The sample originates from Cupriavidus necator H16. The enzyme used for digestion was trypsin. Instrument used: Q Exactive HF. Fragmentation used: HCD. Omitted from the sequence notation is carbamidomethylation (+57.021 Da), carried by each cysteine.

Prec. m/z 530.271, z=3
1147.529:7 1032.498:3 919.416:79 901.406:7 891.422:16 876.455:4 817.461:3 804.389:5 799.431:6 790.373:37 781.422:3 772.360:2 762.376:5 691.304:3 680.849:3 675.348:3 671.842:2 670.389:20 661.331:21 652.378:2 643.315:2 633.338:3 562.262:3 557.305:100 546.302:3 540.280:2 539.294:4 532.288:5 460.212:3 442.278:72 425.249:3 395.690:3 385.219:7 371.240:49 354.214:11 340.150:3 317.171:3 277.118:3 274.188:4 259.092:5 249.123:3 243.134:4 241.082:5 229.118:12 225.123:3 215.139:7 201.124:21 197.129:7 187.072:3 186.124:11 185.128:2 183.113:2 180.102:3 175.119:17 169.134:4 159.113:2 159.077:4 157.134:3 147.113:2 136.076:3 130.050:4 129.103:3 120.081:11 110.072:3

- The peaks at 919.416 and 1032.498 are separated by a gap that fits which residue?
  Delta = 113.082; match: leucine or isoleucine (L/I) (residue mass 113.084).

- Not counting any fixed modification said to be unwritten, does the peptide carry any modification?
  No modifications to list.

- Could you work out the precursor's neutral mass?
  First m/z − 1.00728, then × 3: 1587.791 Da.

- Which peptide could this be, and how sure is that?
  DLRFEEELDAPVR 99%

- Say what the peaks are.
  175.119 y1 | 274.188 y2 | 371.240 y3 | 186.124 y3++ | 442.278 y4 | 557.305 y5 | 670.389 y6 | 799.431 y7 | 680.849 y11++ | 229.118 b2 | 385.219 b3 | 532.288 b4 | 661.331 b5 | 790.373 b6 | 395.690 b6++ | 919.416 b7 | 460.212 b7++ | 1032.498 b8 | 1147.529 b9 | 354.214 y3-NH3 | 425.249 y4-NH3 | 539.294 y5-H2O | 540.280 y5-NH3 | 652.378 y6-H2O | 781.422 y7-H2O | 671.842 y11-H2O++ | 643.315 b5-H2O | 772.360 b6-H2O | 901.406 b7-H2O | 201.124 a2 | 633.338 a5 | 762.376 a6 | 891.422 a7 | 159.077 internal-DA-CO | 169.134 internal-PV-CO | 187.072 internal-DA | 197.129 internal-PV | 215.139 internal-EL-CO | 225.123 internal-EL-H2O | 241.082 internal-EE-H2O | 243.134 internal-EL | 249.123 internal-FE-CO | 259.092 internal-EE | 277.118 internal-FE | 546.302 internal-LRFE | 562.262 internal-RFEE | 120.081 Imm-F

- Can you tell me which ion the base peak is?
  The ion at m/z 557.305 is y5, corresponding to the last 5 residues (DAPVR), charge 1+.